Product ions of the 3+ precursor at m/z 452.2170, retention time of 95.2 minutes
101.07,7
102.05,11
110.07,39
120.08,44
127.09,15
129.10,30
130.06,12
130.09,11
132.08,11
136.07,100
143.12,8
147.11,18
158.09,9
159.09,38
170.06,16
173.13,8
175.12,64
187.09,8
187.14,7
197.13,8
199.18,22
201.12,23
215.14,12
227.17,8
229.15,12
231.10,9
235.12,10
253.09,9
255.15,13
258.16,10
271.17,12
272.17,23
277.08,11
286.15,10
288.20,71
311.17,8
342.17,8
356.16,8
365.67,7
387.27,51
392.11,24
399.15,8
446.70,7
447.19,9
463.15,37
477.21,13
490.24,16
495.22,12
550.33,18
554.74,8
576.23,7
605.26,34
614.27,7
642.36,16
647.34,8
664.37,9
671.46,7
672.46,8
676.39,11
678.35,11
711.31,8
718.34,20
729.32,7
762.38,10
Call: M[+15.9949]EDALDNYVIR, probability 99%
PTMs: oxidation on M1 | Formula: C57H91N15O21S | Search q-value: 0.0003 | Taxon: Mus musculus | Measured neutral mass: 1353.629 Da | Order not shown by the fragments: M1-E2
Matched peaks:
- immonium E, 102.05
- immonium Y, 136.07
- y1-NH3, 158.09
- y1, 175.12
- y2-NH3, 271.17
- b2, 277.08
- y2, 288.20
- y3, 387.27
- b3, 392.11
- b4-CH4SO, 399.15
- b4, 463.15
- y4, 550.33
- b5, 576.23
- y5-NH3, 647.34
- y5, 664.37
- y6-NH3, 762.38

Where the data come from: The specimen is from Mus musculus. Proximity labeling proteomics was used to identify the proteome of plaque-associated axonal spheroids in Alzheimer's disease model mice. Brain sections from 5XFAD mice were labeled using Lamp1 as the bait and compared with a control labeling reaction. Sample conditions: treatment: proximity labeling with Lamp1 bait. The proteins were cleaved with trypsin. Note that the data were acquired on Q Exactive with HCD fragmentation.